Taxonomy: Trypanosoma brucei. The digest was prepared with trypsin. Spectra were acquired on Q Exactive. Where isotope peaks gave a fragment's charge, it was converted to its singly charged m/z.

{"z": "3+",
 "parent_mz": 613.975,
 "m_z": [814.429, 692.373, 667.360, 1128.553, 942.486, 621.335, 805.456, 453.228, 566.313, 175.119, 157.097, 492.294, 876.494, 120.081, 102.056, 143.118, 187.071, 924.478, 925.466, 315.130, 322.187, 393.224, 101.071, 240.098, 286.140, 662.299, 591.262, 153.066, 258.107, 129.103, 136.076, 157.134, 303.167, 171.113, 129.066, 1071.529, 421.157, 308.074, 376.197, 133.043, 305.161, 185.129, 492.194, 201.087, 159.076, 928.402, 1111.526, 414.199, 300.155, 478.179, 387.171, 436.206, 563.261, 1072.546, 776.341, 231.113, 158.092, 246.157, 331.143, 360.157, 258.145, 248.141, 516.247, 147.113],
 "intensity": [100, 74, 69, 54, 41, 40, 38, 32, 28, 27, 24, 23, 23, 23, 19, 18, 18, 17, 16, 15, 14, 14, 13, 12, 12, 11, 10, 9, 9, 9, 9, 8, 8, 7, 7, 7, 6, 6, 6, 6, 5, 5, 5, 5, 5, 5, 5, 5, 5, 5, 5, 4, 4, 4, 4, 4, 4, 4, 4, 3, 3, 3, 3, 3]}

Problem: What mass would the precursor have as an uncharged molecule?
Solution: Evaluating 3 × (m/z − 1.00728) gives 1838.903 Da.

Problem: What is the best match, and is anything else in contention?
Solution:
1. AVC(cam)M(ox)IANSTAIAEVFAR	99%

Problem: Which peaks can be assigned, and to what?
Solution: 102.056 E immonium; 120.081 F immonium; 133.043 C(cam) immonium; 143.118 a2; 158.092 y1-NH3; 171.113 b2; 175.119 y1; 246.157 y2; 300.155 internal AEV; 331.143 b3; 376.197 y3-NH3; 393.224 y3; 421.157 internal C(cam)M(ox)I; 478.179 b4; 492.194 internal C(cam)M(ox)IA; 492.294 y4; 591.262 b5; 621.335 y5; 662.299 b6; 692.373 y6; 776.341 b7; 805.456 y7; 876.494 y8